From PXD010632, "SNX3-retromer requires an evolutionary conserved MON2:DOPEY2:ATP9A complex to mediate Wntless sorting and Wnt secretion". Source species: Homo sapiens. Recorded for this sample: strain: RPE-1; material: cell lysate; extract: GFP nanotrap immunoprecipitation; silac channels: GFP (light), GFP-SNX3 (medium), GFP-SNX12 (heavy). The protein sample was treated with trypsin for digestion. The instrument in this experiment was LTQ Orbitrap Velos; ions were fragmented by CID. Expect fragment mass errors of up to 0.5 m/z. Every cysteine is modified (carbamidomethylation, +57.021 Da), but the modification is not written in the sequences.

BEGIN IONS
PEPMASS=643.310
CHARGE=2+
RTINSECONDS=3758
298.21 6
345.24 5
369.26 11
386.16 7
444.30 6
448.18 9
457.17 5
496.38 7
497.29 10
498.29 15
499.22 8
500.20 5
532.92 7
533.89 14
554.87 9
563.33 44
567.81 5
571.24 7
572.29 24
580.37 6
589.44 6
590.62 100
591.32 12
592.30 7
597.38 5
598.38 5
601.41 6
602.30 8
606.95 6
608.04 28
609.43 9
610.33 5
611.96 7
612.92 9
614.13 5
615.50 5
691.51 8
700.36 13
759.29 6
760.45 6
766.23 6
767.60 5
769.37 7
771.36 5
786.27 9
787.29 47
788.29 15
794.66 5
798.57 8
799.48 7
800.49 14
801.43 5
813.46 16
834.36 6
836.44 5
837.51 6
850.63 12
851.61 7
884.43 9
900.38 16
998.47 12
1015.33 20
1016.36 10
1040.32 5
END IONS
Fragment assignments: 298.21 (y2 +LR[+10.0083]); 369.26 (y3 +A); 498.29 (y4 +E); 787.29 (y6 +CE); 900.38 (y7 +L); 1015.33 (y8 +D); 572.29 (y9++ +Q); 608.04 (y10++ +A); 386.16 (b4); 788.29 (b7 +LCE); 769.37 (y6-H2O); 998.47 (y8-NH3); 563.33 (y9-H2O++); 1016.36 (y8 isotope)
Proposed peptides:
1) AAQDLCEEALR[+10.0083], 0.99
Modifications: a heavy SILAC label on R11
Theoretical neutral mass: 1284.6008 Da
Intensity explained: 36%
From protein: Pre-mRNA-processing factor 6 (PRPF6, O94906)
Location: 693-703
Protein's organism: Homo sapiens
Precursor neutral mass: 1284.605 Da
Order not shown by the fragments: C6-E7, L10-R11